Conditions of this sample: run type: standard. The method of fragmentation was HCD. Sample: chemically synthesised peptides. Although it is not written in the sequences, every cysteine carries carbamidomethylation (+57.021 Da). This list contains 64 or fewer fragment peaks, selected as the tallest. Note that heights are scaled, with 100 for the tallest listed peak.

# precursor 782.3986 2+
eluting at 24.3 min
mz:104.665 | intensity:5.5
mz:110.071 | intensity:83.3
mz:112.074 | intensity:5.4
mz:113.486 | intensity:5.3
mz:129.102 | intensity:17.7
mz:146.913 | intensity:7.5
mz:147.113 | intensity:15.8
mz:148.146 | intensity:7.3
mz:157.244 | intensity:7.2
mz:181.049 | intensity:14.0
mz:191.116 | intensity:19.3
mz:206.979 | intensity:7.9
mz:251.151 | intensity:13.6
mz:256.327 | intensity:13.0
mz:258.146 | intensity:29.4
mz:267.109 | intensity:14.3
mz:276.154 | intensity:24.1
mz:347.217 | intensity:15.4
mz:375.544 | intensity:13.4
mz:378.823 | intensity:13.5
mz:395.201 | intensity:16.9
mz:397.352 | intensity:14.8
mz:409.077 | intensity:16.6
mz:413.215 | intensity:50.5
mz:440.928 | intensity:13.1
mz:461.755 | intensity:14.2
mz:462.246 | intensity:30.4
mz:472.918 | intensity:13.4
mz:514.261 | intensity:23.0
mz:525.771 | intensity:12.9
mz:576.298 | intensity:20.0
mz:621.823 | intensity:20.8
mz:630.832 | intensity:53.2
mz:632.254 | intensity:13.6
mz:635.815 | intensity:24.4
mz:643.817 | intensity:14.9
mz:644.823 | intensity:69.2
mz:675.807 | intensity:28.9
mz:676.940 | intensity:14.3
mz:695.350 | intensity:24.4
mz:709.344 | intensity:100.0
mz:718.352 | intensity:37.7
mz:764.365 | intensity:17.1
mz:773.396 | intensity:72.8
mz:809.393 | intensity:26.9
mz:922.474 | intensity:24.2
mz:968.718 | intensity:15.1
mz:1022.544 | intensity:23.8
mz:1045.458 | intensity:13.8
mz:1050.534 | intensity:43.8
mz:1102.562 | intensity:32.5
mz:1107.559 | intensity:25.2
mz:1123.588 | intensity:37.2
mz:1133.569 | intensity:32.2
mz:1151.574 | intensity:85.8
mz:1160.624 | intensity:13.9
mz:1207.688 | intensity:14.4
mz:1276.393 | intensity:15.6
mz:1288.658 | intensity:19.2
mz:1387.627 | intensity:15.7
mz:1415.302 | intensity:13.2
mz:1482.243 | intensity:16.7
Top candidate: AFSRPSYLQTHEK (99%)
Modifications: none | Elemental formula: C70H106N20O21 | Error: -1.0 ppm | Neutral mass: 1562.783 Da
Peaks accounted for:
mz:104.665 | intensity:5.5 | ion:?
mz:110.071 | intensity:83.3 | ion:imm H
mz:112.074 | intensity:5.4 | ion:?
mz:113.486 | intensity:5.3 | ion:?
mz:129.102 | intensity:17.7 | ion:y1-H2O
mz:146.913 | intensity:7.5 | ion:?
mz:147.113 | intensity:15.8 | ion:y1
mz:148.146 | intensity:7.3 | ion:?
mz:157.244 | intensity:7.2 | ion:?
mz:181.049 | intensity:14.0 | ion:?
mz:191.116 | intensity:19.3 | ion:a2
mz:206.979 | intensity:7.9 | ion:?
mz:251.151 | intensity:13.6 | ion:?
mz:256.327 | intensity:13.0 | ion:?
mz:258.146 | intensity:29.4 | ion:y2-H2O
mz:267.109 | intensity:14.3 | ion:internal HE
mz:276.154 | intensity:24.1 | ion:y2
mz:347.217 | intensity:15.4 | ion:?
mz:375.544 | intensity:13.4 | ion:?
mz:378.823 | intensity:13.5 | ion:?
mz:395.201 | intensity:16.9 | ion:y3-H2O
mz:397.352 | intensity:14.8 | ion:?
mz:409.077 | intensity:16.6 | ion:?
mz:413.215 | intensity:50.5 | ion:y3
mz:440.928 | intensity:13.1 | ion:?
mz:461.755 | intensity:14.2 | ion:?
mz:462.246 | intensity:30.4 | ion:b4
mz:472.918 | intensity:13.4 | ion:?
mz:514.261 | intensity:23.0 | ion:y4
mz:525.771 | intensity:12.9 | ion:b9++
mz:576.298 | intensity:20.0 | ion:b10++
mz:621.823 | intensity:20.8 | ion:?
mz:630.832 | intensity:53.2 | ion:?
mz:632.254 | intensity:13.6 | ion:?
mz:635.815 | intensity:24.4 | ion:b11-H2O++
mz:643.817 | intensity:14.9 | ion:?
mz:644.823 | intensity:69.2 | ion:b11++
mz:675.807 | intensity:28.9 | ion:?
mz:676.940 | intensity:14.3 | ion:?
mz:695.350 | intensity:24.4 | ion:?
mz:709.344 | intensity:100.0 | ion:b12++
mz:718.352 | intensity:37.7 | ion:?
mz:764.365 | intensity:17.1 | ion:?
mz:773.396 | intensity:72.8 | ion:parent-H2O++
mz:809.393 | intensity:26.9 | ion:b7
mz:922.474 | intensity:24.2 | ion:b8
mz:968.718 | intensity:15.1 | ion:?
mz:1022.544 | intensity:23.8 | ion:a9
mz:1045.458 | intensity:13.8 | ion:?
mz:1050.534 | intensity:43.8 | ion:b9
mz:1102.562 | intensity:32.5 | ion:y9
mz:1107.559 | intensity:25.2 | ion:?
mz:1123.588 | intensity:37.2 | ion:a10
mz:1133.569 | intensity:32.2 | ion:b10-H2O
mz:1151.574 | intensity:85.8 | ion:b10
mz:1160.624 | intensity:13.9 | ion:?
mz:1207.688 | intensity:14.4 | ion:?
mz:1276.393 | intensity:15.6 | ion:?
mz:1288.658 | intensity:19.2 | ion:b11
mz:1387.627 | intensity:15.7 | ion:?
mz:1415.302 | intensity:13.2 | ion:?
mz:1482.243 | intensity:16.7 | ion:?